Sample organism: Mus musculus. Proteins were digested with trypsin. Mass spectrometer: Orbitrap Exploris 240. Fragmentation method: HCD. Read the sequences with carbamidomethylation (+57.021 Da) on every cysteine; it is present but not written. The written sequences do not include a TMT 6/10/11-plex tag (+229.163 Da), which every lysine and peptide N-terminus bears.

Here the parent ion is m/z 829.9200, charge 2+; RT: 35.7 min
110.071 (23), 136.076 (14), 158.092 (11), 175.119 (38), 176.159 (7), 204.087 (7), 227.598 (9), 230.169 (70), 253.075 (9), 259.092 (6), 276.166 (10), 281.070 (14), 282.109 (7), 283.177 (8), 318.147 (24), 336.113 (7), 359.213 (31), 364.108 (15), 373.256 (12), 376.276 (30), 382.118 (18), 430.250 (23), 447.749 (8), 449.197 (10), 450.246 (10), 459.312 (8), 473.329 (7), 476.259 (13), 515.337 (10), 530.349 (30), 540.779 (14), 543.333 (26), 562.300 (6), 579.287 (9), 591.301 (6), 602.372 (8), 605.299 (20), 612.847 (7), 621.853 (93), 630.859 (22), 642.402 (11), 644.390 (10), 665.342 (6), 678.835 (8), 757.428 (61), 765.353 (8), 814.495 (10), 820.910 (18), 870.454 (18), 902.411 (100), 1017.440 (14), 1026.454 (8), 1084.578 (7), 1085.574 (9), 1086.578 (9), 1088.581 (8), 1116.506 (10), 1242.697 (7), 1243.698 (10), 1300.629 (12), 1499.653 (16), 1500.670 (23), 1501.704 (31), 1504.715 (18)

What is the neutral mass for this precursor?
1657.825 Da, obtained as 2 × (m/z − 1.00728).

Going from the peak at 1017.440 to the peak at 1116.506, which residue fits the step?
Measured gap 99.066 versus residue mass 99.068: a match to valine (V).

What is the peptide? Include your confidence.
1. EALVDHGEEFAGR: secure

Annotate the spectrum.
imm H at 110.07 | y1-NH3+ at 158.09 | y1+ at 175.12 | whole tag at 230.17 | int EE at 259.09 | b1+ at 359.21 | b2+ at 430.25 | b6++ at 447.75 | y4+ at 450.25 | b7++ at 476.26 | a3+ at 515.34 | b8++ at 540.78 | b3+ at 543.33 | y5+ at 579.29 | b9++ at 605.30 | b4+ at 642.40 | b10++ at 678.84 | b5+ at 757.43 | y7+ at 765.35 | precursor-H2O++ at 820.91 | y8+ at 902.41 | y9+ at 1017.44 | y10+ at 1116.51 | y12+ at 1300.63

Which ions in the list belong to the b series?
b1, b2, b3, b4, b5, b6, b7, b8, b9 and b10.

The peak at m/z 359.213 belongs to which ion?
You are looking at b1+ at m/z 359.213, which corresponds to the first residue (E), charge 1+.